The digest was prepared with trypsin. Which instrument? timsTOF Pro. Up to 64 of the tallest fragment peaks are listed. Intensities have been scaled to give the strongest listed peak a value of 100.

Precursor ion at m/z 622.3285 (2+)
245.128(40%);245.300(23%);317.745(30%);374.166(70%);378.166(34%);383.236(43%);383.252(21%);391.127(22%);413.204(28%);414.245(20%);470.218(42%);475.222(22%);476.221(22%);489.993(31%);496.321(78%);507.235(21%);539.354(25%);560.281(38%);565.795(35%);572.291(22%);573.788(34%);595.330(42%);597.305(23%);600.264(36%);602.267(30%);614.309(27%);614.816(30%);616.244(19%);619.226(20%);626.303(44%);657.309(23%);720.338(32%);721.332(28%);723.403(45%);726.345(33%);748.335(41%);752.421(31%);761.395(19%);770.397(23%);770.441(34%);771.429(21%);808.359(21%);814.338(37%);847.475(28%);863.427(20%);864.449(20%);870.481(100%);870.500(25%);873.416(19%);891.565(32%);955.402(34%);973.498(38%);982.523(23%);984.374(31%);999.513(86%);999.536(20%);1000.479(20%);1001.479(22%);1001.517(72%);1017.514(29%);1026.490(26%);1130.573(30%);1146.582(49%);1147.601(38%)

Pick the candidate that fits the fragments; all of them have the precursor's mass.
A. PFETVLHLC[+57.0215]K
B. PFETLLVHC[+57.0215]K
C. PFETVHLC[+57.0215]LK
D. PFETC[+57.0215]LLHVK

(D)
Totals of matched b and y ions: 6 for A, 6 for B, 6 for C and 9 for D.

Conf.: 90%
Interpreted peaks:
245.128 b2
374.166 b3
378.166 internal FET
383.236 y3
391.127 internal ETC[+57.0215]
475.222 b4
496.321 y4
573.788 y9++
720.338 a6
748.335 b6
752.421 y6-NH3
870.481 y7
999.536 y8
1146.582 y9